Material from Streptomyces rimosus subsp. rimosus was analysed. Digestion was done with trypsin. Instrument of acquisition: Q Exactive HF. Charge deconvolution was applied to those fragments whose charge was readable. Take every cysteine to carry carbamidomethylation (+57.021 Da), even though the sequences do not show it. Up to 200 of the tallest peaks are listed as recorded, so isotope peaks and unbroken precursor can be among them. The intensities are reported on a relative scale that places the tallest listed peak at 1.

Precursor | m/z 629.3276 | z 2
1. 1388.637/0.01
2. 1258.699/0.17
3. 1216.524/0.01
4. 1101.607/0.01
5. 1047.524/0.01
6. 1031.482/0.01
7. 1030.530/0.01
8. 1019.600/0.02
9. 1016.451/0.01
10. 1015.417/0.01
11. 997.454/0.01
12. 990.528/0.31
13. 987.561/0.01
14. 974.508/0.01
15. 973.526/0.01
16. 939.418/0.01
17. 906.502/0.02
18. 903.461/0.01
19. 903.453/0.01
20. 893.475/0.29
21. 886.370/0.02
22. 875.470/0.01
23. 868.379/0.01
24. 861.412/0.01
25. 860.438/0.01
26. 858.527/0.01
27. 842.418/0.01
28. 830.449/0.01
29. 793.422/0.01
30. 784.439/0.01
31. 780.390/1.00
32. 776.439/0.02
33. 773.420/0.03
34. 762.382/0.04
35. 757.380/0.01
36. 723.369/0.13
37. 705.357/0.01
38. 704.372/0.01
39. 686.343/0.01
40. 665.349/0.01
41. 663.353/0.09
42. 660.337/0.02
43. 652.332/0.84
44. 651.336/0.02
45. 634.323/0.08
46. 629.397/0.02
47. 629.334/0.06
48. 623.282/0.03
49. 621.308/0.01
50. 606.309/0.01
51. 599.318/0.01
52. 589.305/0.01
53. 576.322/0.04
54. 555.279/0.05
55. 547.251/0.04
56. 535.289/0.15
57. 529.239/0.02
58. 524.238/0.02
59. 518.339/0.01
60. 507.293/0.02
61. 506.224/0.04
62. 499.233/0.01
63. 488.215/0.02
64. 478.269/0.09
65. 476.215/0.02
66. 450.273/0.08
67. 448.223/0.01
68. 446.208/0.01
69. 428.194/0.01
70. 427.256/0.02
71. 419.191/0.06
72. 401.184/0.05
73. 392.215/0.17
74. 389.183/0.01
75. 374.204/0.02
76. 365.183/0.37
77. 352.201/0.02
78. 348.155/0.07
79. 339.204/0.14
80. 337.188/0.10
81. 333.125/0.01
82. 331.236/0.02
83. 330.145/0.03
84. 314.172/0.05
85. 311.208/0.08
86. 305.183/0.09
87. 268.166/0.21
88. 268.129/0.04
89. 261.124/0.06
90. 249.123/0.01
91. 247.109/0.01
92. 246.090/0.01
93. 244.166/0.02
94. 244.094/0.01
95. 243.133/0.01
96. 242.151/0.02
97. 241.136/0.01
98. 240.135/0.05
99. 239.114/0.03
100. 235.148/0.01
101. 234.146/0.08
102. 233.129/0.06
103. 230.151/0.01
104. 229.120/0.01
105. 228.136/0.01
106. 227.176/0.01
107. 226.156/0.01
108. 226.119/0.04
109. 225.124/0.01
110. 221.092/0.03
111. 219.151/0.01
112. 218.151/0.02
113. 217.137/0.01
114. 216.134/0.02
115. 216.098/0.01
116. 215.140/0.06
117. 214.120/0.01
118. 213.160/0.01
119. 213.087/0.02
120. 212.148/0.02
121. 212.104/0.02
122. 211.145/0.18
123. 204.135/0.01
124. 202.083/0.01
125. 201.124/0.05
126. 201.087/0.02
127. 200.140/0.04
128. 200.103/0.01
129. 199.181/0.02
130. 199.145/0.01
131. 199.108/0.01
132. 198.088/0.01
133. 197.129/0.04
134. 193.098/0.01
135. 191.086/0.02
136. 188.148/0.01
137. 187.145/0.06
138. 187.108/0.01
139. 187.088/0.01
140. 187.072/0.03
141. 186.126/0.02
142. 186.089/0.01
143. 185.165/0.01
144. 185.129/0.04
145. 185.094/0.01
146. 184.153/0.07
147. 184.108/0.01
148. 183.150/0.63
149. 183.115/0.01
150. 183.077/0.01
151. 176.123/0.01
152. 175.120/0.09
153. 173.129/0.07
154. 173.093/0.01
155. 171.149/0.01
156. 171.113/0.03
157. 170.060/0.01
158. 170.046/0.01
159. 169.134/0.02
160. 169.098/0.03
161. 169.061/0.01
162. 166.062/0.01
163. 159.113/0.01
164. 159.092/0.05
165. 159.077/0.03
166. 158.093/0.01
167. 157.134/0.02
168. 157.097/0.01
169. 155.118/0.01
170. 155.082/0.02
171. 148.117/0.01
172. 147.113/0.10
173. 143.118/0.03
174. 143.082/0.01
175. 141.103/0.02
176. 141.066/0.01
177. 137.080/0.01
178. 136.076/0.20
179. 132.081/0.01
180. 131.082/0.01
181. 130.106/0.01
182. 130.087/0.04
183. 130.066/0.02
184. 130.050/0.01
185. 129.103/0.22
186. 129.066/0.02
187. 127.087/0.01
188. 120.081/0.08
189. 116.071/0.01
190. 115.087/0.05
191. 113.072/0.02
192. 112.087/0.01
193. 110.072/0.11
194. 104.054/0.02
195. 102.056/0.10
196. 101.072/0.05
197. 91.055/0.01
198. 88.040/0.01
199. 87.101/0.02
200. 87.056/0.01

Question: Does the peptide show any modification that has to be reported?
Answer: Yes, list cyclisation to pyroglutamate on the N-terminus.

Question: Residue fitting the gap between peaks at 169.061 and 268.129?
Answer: The residue matching the gap of 99.068 is valine (V), residue mass 99.068.

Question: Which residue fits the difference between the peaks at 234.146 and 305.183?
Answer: Subtraction gives 71.037, which matches the residue mass of alanine (A) (71.037).

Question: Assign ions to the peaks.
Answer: 780.39 (y8+); 652.33 (y6+); 183.15 (int(PL-CO)); 365.18 (b4+); 990.53 (y10+); 893.48 (y9+); 129.10 (y1-H2O+); 268.17 (int(PLG)); 136.08 (imm(Y)); 211.15 (int(PL)); 392.22 (y4+); 535.29 (b6+); 339.20 (int(PLGA)); 723.37 (y7+); 337.19 (a4+); 147.11 (y1+); 478.27 (b5+); 305.18 (y3+); 450.27 (a5+); 234.15 (y2+); 634.32 (y6-H2O+); 348.16 (b4-NH3+); 184.15 (int(PL-CO) 13C); 261.12 (int(PY)); 233.13 (int(PY-CO)); 419.19 (int(APYS)); 240.14 (a3+); 555.28 (y5+); 101.07 (imm(Q)); 506.22 (int(PYSAS)); 762.38 (y8-H2O+); 197.13 (int(VP)); 130.09 (y1-NH3+); 226.12 (int(GAP)); 268.13 (b3+); 143.12 (int(LG-CO)); 171.11 (int(LG)); 159.08 (int(SA)); 169.10 (int(AP)); 141.10 (int(AP-CO)); 216.13 (y2-H2O+); 169.13 (int(VP-CO)); 374.20 (y4-H2O+); 242.15 (int(LGA)); 212.15 (int(PL) 13C); 507.29 (a6+); 129.07 (int(GA)); 241.14 (a3+ 13C); 137.08 (imm(Y) 13C); 875.47 (y9-H2O+); 389.18 (int(GAPY)); 141.07 (a2+); 235.15 (y2+ 13C); 169.06 (b2+); 705.36 (y7-H2O+); 217.14 (y2-H2O+ 13C); 599.32 (int(PLGAPY)); 148.12 (y1+ 13C); 131.08 (int(SA-CO)); 589.31 (b7-NH3+); 157.10 (int(GV))

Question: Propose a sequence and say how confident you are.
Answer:
* [Gln->pyro-Glu]-QGVPLGAPYSASK [0.99]

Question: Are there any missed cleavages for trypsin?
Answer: No site was missed.

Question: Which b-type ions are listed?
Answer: b2, b3, b4, b5 and b6.

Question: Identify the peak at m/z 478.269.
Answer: The signal at m/z 478.269 is annotated b5+: the first 5 residues (QGVPL), charge 1+.

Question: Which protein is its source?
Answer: Ketoacyl reductase (actIII1, A0ABY3YSU2), residues 151 to 163.